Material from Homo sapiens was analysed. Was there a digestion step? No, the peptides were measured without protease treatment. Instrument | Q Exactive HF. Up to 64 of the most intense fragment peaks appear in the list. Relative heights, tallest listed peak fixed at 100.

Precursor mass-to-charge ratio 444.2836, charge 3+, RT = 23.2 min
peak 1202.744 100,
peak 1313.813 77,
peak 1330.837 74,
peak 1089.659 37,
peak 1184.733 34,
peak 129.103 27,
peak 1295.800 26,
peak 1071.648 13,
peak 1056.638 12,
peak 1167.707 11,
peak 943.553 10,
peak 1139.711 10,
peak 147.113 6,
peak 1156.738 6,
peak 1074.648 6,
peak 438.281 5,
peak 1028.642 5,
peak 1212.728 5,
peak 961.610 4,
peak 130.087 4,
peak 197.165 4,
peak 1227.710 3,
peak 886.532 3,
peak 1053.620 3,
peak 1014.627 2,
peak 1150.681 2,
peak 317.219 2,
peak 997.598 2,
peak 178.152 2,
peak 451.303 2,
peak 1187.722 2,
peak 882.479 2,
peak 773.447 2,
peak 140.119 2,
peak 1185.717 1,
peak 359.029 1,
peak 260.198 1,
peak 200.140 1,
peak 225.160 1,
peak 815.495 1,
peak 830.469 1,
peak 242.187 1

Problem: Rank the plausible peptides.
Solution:
#1 KLQTRKMKGLK 99%

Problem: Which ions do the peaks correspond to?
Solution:
129.103	y1-H2O
130.087	y1-NH3
147.113	y1
225.160	b2-NH3
242.187	b2
260.198	y2
317.219	y3
438.281	precursor-H2O^3
886.532	b7
997.598	b8-NH3
1014.627	b8
1071.648	b9
1089.659	y9
1156.738	a10
1167.707	b10-NH3
1184.733	b10
1185.717	y10-NH3
1202.744	y10
1330.837	precursor

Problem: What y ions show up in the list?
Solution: y1, y2, y3, y9 and y10.

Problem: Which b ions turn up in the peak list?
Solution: b2, b7, b8, b9 and b10.